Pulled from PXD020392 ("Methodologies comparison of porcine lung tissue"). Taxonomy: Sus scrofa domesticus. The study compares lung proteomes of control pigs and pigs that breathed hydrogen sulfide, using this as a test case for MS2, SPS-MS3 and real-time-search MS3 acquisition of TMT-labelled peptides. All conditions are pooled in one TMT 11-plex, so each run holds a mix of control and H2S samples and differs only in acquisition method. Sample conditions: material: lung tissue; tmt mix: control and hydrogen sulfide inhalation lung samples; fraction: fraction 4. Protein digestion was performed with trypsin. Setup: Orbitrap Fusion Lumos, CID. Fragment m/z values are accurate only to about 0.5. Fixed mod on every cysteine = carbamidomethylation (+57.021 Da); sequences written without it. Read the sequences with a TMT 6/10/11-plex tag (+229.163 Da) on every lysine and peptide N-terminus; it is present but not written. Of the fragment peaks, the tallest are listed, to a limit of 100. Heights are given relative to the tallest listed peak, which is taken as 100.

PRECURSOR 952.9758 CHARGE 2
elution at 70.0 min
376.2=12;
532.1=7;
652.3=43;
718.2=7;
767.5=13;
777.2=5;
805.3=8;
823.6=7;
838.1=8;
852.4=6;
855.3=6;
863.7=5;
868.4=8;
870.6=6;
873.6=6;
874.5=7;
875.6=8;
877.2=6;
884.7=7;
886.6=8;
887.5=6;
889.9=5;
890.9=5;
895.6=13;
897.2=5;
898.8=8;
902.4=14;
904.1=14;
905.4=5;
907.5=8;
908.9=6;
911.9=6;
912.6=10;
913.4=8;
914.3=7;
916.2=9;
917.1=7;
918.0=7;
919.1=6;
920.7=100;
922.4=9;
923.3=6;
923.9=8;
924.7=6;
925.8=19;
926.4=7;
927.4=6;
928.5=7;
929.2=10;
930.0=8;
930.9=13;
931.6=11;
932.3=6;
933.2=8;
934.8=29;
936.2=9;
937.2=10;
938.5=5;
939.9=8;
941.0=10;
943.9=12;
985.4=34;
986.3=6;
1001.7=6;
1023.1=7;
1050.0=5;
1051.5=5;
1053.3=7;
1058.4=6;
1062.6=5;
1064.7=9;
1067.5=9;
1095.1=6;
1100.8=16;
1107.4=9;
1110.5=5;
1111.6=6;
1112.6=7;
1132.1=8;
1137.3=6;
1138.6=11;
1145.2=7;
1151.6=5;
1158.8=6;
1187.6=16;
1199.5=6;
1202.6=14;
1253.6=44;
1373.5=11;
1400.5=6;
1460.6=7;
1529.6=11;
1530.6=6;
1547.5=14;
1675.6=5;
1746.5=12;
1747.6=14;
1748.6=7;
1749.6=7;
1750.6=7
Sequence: QSSWSDFADFEK
Match probability: 99%
Modifications: only the fixed ones
Chemical formula: C81[13C]8H127N17[15N]2O27
Monoisotopic mass: 1903.9358 Da
Precursor error: +0.7 ppm
Observed mass: 1903.937 Da
Order not shown by the fragments: none
Peak annotations: 920.7 b6; 1253.6 b9; 652.3 y3; 985.4 y6; 1100.8 y7; 1187.6 y8; 1547.5 y11; 902.4 b6-H2O; 767.5 y4; 376.2 y1; 943.9 p-H2O²⁺; 1138.6 b8; 1529.6 b11; 1373.5 y9; 1067.5 b7; 805.3 b5; 532.1 b3; 1460.6 y10; 718.2 b4; 1400.5 b10; 986.3 y6 isotope; 1110.5 a8